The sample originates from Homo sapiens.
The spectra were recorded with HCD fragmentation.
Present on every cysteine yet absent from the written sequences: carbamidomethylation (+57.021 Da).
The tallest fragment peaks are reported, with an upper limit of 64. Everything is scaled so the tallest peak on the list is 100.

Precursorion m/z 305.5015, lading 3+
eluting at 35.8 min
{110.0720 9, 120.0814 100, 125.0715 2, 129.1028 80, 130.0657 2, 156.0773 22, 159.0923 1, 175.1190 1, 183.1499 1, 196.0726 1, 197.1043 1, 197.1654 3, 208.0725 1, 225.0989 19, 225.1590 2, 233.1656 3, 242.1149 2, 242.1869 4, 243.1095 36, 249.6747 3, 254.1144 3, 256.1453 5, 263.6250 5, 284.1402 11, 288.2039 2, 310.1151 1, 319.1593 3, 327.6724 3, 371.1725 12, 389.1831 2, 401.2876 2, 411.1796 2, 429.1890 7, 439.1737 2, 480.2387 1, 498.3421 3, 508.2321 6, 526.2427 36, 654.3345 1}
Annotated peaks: 156.0773: y1, 243.1095: y2, 429.1890: y3, 526.2427: y4, 263.6250: y4^2, 654.3345: y5, 327.6724: y5^2, 225.0989: y2-H2O, 411.1796: y3-H2O, 508.2321: y4-H2O, 319.1593: y5-NH3^2, 233.1656: a2, 242.1869: int. LK, 256.1453: int. PW-CO, 284.1402: int. PW, 371.1725: int. PWS, 110.0720: Imm-H, 120.0814: Imm-F, 159.0923: Imm-W
Suggested sequence: FLKPWSH (prob. 0.99)
Formula: C46H63N11O9
Theoretical neutral mass: 913.4810 Da
Precursor mass error: +1.8 ppm
Protein: T-cell surface glycoprotein CD1e, membrane-associated (CD1E, P15812)
Protein's organism: Homo sapiens
Measured neutral mass: 913.483 Da